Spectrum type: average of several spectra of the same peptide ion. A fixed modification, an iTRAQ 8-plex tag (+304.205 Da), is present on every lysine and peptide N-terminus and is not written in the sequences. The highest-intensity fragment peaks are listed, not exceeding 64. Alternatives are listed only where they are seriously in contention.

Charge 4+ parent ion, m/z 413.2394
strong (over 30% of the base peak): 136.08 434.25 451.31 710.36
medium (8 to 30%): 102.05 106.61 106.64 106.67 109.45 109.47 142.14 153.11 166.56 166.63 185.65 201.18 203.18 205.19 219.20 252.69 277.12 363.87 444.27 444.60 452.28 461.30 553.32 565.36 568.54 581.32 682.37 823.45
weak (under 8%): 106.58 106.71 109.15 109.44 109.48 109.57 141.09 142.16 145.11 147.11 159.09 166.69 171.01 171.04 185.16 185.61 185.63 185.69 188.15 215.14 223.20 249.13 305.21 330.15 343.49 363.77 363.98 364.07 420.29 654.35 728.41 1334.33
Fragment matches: immonium Y 136.08, b1 434.25, b3 710.36, y1 451.31, b2 581.32, y2 565.36, immonium E 102.05, b4 823.45, a3 682.37, a2 553.32, whole tag 305.21, y3 728.41
Best candidate: EFELVYNK, 0.99
Modifications: only the fixed ones
Formula: C63[13C]14H120N16[15N]2O21
Explained intensity: 39%
Bond coverage: 7 of 7
Source protein: ATP synthase subunit delta, chloroplastic (ATPD, Q9SSS9)
Species: Arabidopsis thaliana

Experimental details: The sample derives from Arabidopsis thaliana. Spectra were acquired by HCD fragmentation.